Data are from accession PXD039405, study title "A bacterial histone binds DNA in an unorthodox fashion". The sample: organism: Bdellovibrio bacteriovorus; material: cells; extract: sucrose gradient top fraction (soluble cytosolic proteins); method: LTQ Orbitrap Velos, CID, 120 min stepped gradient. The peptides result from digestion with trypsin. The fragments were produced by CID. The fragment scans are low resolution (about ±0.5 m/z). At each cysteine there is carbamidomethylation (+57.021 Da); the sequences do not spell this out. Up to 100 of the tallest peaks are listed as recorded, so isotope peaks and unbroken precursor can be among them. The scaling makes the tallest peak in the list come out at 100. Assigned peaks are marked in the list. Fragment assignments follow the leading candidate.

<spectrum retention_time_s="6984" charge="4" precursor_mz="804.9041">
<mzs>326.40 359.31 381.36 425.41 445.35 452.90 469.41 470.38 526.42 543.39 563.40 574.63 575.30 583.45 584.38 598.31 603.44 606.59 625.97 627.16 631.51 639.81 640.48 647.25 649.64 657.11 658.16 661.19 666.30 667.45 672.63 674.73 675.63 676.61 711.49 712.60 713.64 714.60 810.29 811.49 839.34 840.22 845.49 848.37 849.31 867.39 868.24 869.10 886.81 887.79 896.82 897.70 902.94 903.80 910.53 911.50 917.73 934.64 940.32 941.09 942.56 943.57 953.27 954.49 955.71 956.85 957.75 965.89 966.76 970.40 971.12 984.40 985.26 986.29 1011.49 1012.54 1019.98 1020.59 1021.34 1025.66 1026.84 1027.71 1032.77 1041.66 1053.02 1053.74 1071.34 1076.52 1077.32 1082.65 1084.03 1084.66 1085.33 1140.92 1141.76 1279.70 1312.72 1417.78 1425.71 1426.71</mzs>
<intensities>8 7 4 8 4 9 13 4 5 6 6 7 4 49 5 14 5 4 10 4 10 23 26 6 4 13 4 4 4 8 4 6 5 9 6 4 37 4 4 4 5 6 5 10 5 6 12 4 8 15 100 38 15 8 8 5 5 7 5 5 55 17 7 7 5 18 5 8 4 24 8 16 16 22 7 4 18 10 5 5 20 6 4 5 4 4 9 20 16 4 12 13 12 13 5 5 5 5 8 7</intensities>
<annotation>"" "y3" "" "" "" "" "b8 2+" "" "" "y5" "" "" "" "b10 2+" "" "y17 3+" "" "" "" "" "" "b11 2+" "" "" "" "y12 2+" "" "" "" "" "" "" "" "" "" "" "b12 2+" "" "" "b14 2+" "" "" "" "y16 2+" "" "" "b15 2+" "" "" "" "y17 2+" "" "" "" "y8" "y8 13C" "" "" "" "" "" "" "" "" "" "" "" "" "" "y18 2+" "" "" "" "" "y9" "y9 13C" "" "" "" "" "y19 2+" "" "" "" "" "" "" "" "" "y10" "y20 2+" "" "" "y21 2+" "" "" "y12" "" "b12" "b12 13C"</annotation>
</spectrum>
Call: NFHEGSHQIDIFPVLVATEATHTEALPSR, 99%
Formula: C143H218N40O45 | Cleavages seen: 14 of 28 | From protein: Schlafen group 3-like DNA/RNA helicase domain-containing protein (Bd2676, Q6MJU2) | Protein positions: 111-139 | Precursor neutral mass: 3215.587 Da | Residues the ladder does not order: N1-Q8, V16-A17, T18-E19, H22-E24, A25-L26, P27-R29